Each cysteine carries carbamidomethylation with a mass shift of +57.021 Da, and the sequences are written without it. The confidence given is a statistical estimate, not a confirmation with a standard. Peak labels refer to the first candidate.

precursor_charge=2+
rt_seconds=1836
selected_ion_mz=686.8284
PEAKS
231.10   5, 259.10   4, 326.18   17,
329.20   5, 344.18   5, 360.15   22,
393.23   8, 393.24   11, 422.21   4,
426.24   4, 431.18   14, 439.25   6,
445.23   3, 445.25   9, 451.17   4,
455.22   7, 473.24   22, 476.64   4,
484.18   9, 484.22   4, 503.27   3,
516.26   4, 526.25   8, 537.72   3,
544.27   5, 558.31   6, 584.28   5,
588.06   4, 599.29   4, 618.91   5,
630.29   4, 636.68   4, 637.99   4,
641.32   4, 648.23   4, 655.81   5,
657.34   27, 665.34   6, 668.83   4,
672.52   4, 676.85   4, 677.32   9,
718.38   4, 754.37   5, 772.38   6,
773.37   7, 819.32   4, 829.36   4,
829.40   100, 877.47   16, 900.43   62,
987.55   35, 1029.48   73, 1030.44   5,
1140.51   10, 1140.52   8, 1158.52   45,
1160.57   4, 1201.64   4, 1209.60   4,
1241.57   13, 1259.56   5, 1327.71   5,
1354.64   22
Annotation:
393.23 y3
657.34 y5
772.38 y6
829.40 y7
900.43 y8
1029.48 y9
1158.52 y10
1259.56 y11
630.29 y11²⁺
473.24 b4
544.27 b5
754.37 y6-H2O
1140.51 y10-H2O
1241.57 y11-H2O
326.18 b3-H2O
455.22 b4-H2O
526.25 b5-H2O
445.23 a4
259.10 int EE
431.18 int TEEA
Top hit: LTEEAGDYTAFR (99%)
PTMs: none
Calculated mass: 1371.6307 Da
Matched intensity: 60%
Bonds covered: 8 of 11
Precursor neutral mass: 1371.642 Da

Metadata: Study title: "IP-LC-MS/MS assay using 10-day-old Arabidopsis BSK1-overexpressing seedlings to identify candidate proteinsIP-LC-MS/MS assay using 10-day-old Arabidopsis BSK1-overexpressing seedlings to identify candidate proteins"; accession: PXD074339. The sample material stems from Arabidopsis thaliana. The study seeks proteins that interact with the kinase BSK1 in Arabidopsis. Recorded for this sample: material: seedlings; time: 10 days; extract: anti-GFP immunoprecipitation. enzyme=trypsin. These are CID spectra acquired on timsTOF Pro.